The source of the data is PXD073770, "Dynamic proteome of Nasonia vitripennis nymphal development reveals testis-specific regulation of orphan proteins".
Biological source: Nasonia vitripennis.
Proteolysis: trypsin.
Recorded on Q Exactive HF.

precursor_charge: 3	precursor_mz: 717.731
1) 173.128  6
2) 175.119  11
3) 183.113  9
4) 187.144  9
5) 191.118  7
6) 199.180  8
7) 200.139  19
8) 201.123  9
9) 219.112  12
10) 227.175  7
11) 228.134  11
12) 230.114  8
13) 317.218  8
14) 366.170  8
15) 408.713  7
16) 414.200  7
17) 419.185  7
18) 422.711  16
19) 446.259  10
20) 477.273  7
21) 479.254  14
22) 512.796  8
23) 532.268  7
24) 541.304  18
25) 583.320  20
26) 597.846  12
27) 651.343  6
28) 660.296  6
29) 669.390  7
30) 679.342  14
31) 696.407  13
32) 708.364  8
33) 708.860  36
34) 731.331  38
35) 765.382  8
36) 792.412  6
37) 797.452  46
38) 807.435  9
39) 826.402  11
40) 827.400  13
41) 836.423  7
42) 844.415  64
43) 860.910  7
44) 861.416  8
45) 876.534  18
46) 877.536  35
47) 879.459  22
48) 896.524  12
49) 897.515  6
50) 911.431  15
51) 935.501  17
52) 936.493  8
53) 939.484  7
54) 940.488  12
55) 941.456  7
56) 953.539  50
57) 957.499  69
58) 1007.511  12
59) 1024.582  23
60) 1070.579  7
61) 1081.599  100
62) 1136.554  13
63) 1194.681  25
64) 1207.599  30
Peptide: SSNKDQALLIGAGVTLHEAVK
Match confidence: confident
Close rivals: none
Elemental formula: C93H159N27O31
Share of listed intensity explained: 61%
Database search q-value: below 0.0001
Taxon: Nasonia vitripennis
Peak labels: 173.128 [internal VT-CO] | 183.113 [internal VT-H2O] | 199.180 [internal LL-CO] | 201.123 [internal VT] | 227.175 [internal LL] | 228.134 [internal AGV] | 317.218 [y3+] | 366.170 [b7++] | 414.200 [b8-NH3++] | 422.711 [b8++] | 446.259 [y4+] | 477.273 [y9++] | 479.254 [b9++] | 512.796 [y10++] | 541.304 [y11++] | 583.320 [y5+] | 597.846 [y12++] | 660.296 [b6+] | 696.407 [y6+] | 731.331 [b7+] | 797.452 [y7+] | 826.402 [b8-H2O+] | 844.415 [b8+] | 896.524 [y8+] | 939.484 [b9-H2O+] | 953.539 [y9+] | 957.499 [b9+] | 1024.582 [y10+] | 1070.579 [b10+] | 1081.599 [y11+] | 1194.681 [y12+]